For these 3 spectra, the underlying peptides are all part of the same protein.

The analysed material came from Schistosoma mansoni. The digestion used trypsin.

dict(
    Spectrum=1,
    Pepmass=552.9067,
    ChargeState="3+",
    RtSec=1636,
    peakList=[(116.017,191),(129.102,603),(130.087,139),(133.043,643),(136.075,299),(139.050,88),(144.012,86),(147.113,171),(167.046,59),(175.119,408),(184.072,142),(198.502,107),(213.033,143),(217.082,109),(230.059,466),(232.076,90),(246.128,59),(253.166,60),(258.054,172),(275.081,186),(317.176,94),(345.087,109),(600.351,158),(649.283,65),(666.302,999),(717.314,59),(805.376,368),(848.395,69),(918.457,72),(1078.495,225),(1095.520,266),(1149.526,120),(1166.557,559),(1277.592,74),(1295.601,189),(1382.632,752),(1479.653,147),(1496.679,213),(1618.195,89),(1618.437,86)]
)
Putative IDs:
#1 C[Carbamidomethyl]NSEAC[Carbamidomethyl]IRPAC[Carbamidomethyl]YR - secure
Annotated peaks:
666.302 → y(5)
1382.632 → y(11)
133.043 → a(1)
1166.557 → y(9)
175.119 → y(1)
805.376 → y(6)-NH3
136.075 → Y immonium
1095.520 → y(8)
1078.495 → y(8)-NH3
1496.679 → y(12)
1295.601 → y(10)
275.081 → b(2)
258.054 → b(2)-NH3
1479.653 → y(12)-NH3
1149.526 → y(9)-NH3
345.087 → b(3)-NH3
217.082 → internal-SE
232.076 → internal-AC[Carbamidomethyl]
1277.592 → y(10)-H2O
918.457 → y(7)-NH3
649.283 → y(5)-NH3

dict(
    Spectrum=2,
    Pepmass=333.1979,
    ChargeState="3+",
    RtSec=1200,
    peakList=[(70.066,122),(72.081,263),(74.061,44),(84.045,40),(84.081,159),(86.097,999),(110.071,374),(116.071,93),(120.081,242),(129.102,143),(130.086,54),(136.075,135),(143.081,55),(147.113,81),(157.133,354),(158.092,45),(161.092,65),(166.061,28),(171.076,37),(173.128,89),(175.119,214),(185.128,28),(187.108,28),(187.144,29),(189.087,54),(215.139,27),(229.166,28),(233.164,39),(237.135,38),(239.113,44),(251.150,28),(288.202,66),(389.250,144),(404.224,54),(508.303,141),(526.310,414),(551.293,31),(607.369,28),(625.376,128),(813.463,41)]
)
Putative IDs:
#1 AISTVHTIR - secure
Annotated peaks:
86.097 → L/I immonium
526.310 → y(4)
110.071 → H immonium
157.133 → a(2)
72.081 → V immonium
175.119 → y(1)
389.250 → y(3)
508.303 → y(4)-H2O
625.376 → y(5)
288.202 → y(2)
161.092 → internal-ST-CO
189.087 → internal-ST
158.092 → y(1)-NH3
74.061 → T immonium
239.113 → internal-HT
813.463 → y(7)
237.135 → internal-VH
171.076 → internal-ST-H2O
187.144 → internal-TI-CO
185.128 → b(2)
607.369 → y(5)-H2O
215.139 → internal-TI

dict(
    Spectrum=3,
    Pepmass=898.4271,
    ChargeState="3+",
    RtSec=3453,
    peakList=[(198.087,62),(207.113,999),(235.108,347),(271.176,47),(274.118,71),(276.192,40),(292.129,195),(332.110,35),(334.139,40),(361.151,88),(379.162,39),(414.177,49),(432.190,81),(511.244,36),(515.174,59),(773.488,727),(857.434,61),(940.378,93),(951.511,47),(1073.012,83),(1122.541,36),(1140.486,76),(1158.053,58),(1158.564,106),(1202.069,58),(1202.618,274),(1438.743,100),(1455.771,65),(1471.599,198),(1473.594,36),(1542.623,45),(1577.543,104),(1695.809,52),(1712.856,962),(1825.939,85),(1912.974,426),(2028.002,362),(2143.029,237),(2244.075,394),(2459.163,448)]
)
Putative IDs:
#1 SFGSATDDSLPC[Carbamidomethyl]PRPGC[Carbamidomethyl]DGTLTLLR - secure
Annotated peaks:
207.113 → a(2)
1712.856 → y(15)
773.488 → y(7)
2459.163 → y(23)
1912.974 → y(17)
2244.075 → y(20)
2028.002 → y(18)
235.108 → b(2)
1202.618 → y(11)
2143.029 → y(19)
292.129 → b(3)
1158.564 → y(21)^2 iso1
1438.743 → y(13)-NH3
361.151 → b(4)-H2O
1825.939 → y(16)
432.190 → b(5)-H2O
274.118 → b(3)-H2O
1455.771 → y(13)
1158.053 → y(21)^2
271.176 → y(2)-NH3
379.162 → b(4)
1122.541 → y(20)^2
511.244 → internal-PC[Carbamidomethyl]PR
332.110 → internal-TDD

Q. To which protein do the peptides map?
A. protein-synthesizing GTPase (A0A3Q0KJF0).

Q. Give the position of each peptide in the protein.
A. AISTVHTIR (52-60), CNSEACIRPACYR (83-95), SFGSATDDSLPCPRPGCDGTLTLLR (96-120).

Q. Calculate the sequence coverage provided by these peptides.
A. 10%, that is 47 of 462 residues.